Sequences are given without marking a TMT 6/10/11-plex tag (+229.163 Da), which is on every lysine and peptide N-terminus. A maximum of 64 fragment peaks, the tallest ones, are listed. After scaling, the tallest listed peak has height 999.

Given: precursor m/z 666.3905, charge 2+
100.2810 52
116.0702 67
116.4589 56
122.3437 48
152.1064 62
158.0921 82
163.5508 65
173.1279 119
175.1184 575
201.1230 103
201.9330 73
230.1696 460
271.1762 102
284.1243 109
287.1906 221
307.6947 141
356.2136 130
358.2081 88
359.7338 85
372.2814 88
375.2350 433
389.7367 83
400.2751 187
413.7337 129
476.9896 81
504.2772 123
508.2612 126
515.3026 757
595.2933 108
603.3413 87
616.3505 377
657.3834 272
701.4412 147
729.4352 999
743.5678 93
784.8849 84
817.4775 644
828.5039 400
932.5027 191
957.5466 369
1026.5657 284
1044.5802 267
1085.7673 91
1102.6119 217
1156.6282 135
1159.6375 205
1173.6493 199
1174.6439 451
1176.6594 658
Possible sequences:
1) GLDTLVESIR (99%)
Mods: only the fixed ones
Molecular formula: C55[13C]4H103N14[15N]O19
Error: +0.4 ppm
Neutral mass: 1330.766 Da
Order not shown by the fragments: none
Peak identities:
y1-NH3 158.0921
SI-CO internal 173.1279
y1 175.1184
SI internal 201.1230
intact tag 230.1696
y2-NH3 271.1762
b1 287.1906
y3-NH3 358.2081
a2 372.2814
y3 375.2350
b2 400.2751
y4 504.2772
b3 515.3026
y5 603.3413
b4 616.3505
precursor-H2O++ 657.3834
a5 701.4412
b5 729.4352
y7 817.4775
b6 828.5039
y8 932.5027
b7 957.5466
b8-H2O 1026.5657
b8 1044.5802

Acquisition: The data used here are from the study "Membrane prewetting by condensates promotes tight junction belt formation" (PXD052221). Material from Canis lupus familiaris was analysed. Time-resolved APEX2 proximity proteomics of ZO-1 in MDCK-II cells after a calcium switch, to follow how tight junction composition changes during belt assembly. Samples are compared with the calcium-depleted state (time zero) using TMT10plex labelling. Sample details: strain: MDCK-II. The digesting enzyme was trypsin. These spectra were measured on Orbitrap Fusion Lumos.